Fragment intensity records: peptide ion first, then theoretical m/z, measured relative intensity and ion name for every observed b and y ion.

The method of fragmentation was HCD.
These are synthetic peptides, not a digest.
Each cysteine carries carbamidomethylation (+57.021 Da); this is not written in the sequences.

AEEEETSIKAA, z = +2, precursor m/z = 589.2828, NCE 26
161.09 [260](y2) 201.09 [1000](b2)
289.19 [540](y3) 330.13 [260](b3)
402.27 [120](y4) 459.17 [150](b4)
489.24 [90](y9++) 489.30 [240](y5)
509.24 [50](b9++) 544.76 [150](b10++)
553.76 [50](y10++) 588.21 [110](b5)
590.35 [420](y6) 689.26 [80](b6)
719.39 [370](y7) 776.29 [60](b7)
848.44 [440](y8) 889.38 [120](b8)
977.48 [860](y9) 1017.47 [40](b9)
1088.51 [40](b10) 1106.52 [30](y10)

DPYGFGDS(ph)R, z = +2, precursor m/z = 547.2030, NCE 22
175.12 [110](y1) 213.09 [350](b2)
331.12 [50](y5++) 342.12 [100](y2)
376.15 [420](b3) 433.17 [380](b4)
441.16 [330](y7++) 489.69 [350](y8++)
514.17 [440](y4) 580.24 [240](b5)
661.23 [330](y5) 718.26 [1000](y6)
752.29 [80](b7) 881.32 [390](y7)

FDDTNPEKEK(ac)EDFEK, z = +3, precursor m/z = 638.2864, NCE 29
147.11 [190](y1) 263.10 [290](b2)
276.16 [70](y2) 378.13 [150](b3)
423.22 [170](y3) 479.18 [50](b4)
538.25 [110](y4) 547.77 [100](y8++)
593.22 [30](b5) 612.29 [50](y9++)
660.82 [1000](y10++) 667.29 [110](y5)
717.84 [280](y11++) 768.36 [260](y12++)
825.88 [730](y13++) 837.40 [130](y6)
883.39 [810](y14++) 966.44 [190](y7)
1094.54 [130](y8) 1320.63 [140](y10)